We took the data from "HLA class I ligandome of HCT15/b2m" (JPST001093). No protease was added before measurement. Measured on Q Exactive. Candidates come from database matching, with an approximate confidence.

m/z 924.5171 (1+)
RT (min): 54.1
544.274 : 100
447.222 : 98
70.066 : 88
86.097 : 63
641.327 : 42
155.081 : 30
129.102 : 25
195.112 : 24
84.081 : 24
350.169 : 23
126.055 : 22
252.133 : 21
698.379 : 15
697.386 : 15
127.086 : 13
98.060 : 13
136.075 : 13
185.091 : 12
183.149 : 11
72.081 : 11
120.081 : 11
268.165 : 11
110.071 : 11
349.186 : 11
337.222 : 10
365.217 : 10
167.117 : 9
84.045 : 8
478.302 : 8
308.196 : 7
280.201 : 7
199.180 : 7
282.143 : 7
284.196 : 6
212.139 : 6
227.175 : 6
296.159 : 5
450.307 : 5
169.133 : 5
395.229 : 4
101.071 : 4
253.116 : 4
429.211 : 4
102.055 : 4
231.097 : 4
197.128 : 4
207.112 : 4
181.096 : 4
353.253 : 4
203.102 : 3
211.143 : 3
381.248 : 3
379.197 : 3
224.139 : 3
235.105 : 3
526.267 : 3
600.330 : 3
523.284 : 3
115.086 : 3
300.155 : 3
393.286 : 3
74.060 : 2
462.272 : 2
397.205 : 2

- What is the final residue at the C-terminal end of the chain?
  F, phenylalanine.

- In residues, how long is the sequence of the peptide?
  It has 9 residues.

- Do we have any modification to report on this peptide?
  No modifications to list.

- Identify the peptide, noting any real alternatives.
  ILGPPPPSF
Match confidence: confident
Also possible: none close

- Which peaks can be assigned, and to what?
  [(253.116, "y2 +SF"), (350.169, "y3 +P"), (447.222, "y4 +P"), (544.274, "y5 +P"), (641.327, "y6 +P"), (227.175, "b2 +IL"), (284.196, "b3 +G"), (381.248, "b4 +P"), (478.302, "b5 +P"), (235.105, "y2-H2O"), (429.211, "y4-H2O"), (526.267, "y5-H2O"), (199.180, "a2"), (353.253, "a4"), (450.307, "a5"), (127.086, "int. GP-CO"), (155.081, "int. GP"), (167.117, "int. PP-CO"), (185.091, "int. PS"), (195.112, "int. PP"), (252.133, "int. GPP"), (268.165, "int. LGP"), (282.143, "int. PPS"), (349.186, "int. GPPP"), (365.217, "int. LGPP"), (379.197, "int. PPPS"), (70.066, "immonium P"), (86.097, "immonium L/I"), (120.081, "immonium F")]

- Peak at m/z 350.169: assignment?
  m/z 350.169, ion y3, the last 3 residues (PSF), charge 1+.